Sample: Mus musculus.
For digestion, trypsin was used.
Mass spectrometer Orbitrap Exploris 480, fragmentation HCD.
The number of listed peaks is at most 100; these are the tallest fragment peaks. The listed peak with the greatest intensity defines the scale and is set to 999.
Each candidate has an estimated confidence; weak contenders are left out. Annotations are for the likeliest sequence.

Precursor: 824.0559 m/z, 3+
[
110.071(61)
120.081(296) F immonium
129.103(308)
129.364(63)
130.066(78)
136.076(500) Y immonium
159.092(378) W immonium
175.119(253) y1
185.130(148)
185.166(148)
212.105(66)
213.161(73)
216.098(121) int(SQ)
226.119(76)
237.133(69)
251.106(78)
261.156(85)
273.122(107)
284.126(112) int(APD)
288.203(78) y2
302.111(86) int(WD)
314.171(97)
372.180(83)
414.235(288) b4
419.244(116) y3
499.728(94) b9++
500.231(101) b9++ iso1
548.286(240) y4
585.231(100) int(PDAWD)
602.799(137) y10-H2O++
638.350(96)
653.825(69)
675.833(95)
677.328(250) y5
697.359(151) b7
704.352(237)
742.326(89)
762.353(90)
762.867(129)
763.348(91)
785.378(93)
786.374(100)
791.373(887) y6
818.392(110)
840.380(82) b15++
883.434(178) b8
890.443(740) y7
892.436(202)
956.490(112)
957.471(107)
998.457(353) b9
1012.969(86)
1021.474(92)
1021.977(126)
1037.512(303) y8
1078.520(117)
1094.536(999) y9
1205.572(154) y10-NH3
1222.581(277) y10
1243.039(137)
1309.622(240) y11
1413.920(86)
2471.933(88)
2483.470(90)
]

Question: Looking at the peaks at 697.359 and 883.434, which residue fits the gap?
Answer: The gap comes to 186.075. The residue that fits is tryptophan (W), residue mass 186.079.

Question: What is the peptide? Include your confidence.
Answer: VDKAPDAWDYSQGFVNEEMIR [confident]

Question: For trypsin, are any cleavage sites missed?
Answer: 1, on the C-terminal side of K3.